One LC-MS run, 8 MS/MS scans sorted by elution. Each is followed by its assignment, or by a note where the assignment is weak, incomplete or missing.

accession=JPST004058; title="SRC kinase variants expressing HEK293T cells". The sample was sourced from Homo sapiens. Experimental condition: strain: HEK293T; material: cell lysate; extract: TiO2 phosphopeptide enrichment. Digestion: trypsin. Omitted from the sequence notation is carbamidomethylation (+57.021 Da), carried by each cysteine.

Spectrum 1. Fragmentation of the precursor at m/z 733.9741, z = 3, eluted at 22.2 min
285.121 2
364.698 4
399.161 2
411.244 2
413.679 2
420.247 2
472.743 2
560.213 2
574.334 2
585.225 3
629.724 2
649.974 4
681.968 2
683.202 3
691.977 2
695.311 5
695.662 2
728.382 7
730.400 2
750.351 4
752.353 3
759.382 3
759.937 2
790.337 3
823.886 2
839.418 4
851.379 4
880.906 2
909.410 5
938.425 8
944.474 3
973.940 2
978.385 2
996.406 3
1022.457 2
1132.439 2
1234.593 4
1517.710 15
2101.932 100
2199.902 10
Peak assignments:
411.24,y3 +HVR
728.38,y6 +PGY
364.70,y6 2+
1234.59,y11
1517.71,y14 +PGE
823.89,y15 2+ +E
880.91,y17 2+ +GG
909.41,y18 2+ +G
683.20,b8
839.42,y7-NH3
750.35,y14-H2O 2+
285.12,b4-H3PO4
399.16,b6-H3PO4
585.23,b8-H3PO4
996.41,b13-H3PO4
2199.90,parent
Plausible peptides:
1. S(+79.97)SAGGGGEPGEGAYSQPGYHVR | 45%
2. SS(+79.97)AGGGGEPGEGAYSQPGYHVR | 45%
These differ only in where the modification sits.

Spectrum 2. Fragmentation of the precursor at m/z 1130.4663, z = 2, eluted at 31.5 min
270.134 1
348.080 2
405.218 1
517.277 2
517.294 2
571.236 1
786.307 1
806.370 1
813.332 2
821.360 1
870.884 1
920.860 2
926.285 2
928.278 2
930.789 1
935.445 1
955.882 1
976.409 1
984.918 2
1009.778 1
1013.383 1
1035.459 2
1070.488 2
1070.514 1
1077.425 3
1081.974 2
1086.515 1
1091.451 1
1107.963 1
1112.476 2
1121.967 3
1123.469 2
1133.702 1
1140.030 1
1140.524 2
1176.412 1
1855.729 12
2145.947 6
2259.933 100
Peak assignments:
517.28,y4
1855.73,y17
984.92,y18 2+ +L
405.22,b3 +QYL
1086.52,b10
976.41,y18-NH3 2+
1140.52,b11-NH3
1121.97,parent-NH3 2+
2259.93,parent
Plausible peptides:
1. QYLPGNEQGVACSGS(+79.97)DPSWK | 35%
2. QYLPGNEQGVACS(+79.97)GSDPSWK | 20%
These differ only in where the modification sits.

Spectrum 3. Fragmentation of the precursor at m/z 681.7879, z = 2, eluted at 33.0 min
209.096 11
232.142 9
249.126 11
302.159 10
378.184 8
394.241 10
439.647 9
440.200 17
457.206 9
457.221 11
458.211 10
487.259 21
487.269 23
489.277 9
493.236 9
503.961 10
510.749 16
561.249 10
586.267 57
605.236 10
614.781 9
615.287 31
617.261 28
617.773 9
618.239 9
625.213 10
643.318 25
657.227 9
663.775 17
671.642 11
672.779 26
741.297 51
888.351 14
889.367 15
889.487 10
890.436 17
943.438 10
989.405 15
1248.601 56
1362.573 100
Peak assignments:
232.14,y2 +GR
487.26,y5 +PAS
741.30,y7 +SS(+79.97)
888.35,y8 +F
989.41,y9 +T
617.26,y11 2+ +PF
643.32,y7-H3PO4
209.10,b2-H2O
457.21,b4-H2O
672.78,parent-H2O 2+
1362.57,parent
Plausible peptides:
1. EPFTFSS(+79.97)PASGR | 80%
2. EPFTFS(+79.97)SPASGR | 15%
These differ only in where the modification sits.

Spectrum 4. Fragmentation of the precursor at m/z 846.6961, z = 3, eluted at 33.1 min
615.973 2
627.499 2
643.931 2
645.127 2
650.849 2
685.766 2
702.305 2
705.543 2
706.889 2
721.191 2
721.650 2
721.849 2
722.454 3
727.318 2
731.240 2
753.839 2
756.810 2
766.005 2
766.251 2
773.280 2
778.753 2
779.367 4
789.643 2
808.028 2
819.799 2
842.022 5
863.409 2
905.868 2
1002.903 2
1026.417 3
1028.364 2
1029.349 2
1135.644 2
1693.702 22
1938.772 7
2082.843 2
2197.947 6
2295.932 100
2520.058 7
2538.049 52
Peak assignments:
779.37,y7
1693.70,y15
1026.42,y18 2+ +NED
2295.93,y20 +PF
2197.95,y20-H3PO4
2538.05,parent
Plausible peptides:
1. EIPFNEDPNPNTHSS(+79.97)GPST(+79.97)PLK | 15%
2. EIPFNEDPNPNTHS(+79.97)SGPST(+79.97)PLK | 15%
3. EIPFNEDPNPNT(+79.97)HSSGPST(+79.97)PLK | 10%
4. EIPFNEDPNPNTHSS(+79.97)GPS(+79.97)TPLK | 5%
These differ only in where the modification sits.

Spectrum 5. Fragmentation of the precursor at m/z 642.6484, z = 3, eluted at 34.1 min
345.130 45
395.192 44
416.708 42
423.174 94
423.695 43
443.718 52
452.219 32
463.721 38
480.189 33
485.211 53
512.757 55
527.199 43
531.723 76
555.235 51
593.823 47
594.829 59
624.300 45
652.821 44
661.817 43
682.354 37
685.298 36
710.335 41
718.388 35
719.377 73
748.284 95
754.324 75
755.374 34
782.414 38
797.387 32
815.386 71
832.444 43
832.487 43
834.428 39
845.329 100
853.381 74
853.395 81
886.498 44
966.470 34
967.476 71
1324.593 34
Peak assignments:
416.71,y7 2+
754.32,b6
853.38,b7 +V
966.47,b8 +L
815.39,y7-NH3
443.72,y8-NH3 2+
Plausible peptides:
1. APIQTY(+79.97)VLGANNQETVK | 90%
Molecular formula: C81H133N22O30P
Theoretical neutral mass: 1924.9296 Da

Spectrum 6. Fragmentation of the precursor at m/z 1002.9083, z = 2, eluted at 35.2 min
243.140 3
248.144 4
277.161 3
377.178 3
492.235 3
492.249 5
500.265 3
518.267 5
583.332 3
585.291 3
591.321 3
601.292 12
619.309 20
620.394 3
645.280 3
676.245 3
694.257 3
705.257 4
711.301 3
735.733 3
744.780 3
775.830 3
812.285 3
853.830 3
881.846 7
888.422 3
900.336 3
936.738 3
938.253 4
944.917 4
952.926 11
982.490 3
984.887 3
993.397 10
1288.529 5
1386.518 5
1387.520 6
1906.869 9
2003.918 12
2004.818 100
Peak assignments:
492.24,y4
1386.52,y12
881.85,y15 2+ +FQT
518.27,b4
619.31,b5 +T
1288.53,y12-H3PO4
601.29,b5-H2O
2004.82,parent
1387.52,y12 13C
Plausible peptides:
1. ELFQTPGPSEES(+79.97)MTDEK | 60%
2. ELFQTPGPS(+79.97)EESMTDEK | 25%
These differ only in where the modification sits.

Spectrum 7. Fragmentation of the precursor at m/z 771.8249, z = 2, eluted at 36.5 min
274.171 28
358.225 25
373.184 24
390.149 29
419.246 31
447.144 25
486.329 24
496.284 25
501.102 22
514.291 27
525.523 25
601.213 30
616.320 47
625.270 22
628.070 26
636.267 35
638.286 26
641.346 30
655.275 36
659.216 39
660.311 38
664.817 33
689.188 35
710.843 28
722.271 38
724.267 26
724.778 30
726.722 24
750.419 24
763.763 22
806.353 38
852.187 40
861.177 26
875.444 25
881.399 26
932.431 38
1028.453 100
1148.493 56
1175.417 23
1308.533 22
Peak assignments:
390.15,y2 +Y(+79.97)K
616.32,y4 +LL
932.43,y7 +GCV
1148.49,y9 +SE
1308.53,y10 +C
Plausible peptides:
1. SFCSEGCVLLY(+79.97)K | 90%
Molecular formula: C64H100N15O23PS2
Theoretical neutral mass: 1541.6296 Da
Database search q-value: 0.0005

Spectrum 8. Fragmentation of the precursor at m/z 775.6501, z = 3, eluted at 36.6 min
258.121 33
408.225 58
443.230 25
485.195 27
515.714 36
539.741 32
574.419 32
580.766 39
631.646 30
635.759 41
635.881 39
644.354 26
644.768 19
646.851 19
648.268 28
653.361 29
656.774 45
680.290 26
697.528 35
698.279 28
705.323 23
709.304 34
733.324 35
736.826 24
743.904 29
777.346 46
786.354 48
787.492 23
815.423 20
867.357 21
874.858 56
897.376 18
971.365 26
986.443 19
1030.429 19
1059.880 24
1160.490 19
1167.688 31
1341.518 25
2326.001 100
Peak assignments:
648.27,y10 2+
786.35,b7
1030.43,b9 +ED
515.71,b9 2+
897.38,b8-H2O
635.76,b11-NH3 2+
1341.52,b12-NH3
Plausible peptides:
1. GRAEGEWEDQEALDY(+79.97)FSDK | 50%
2. GRAEGEWEDQEALDYFS(+79.97)DK | 10%
These differ only in where the modification sits.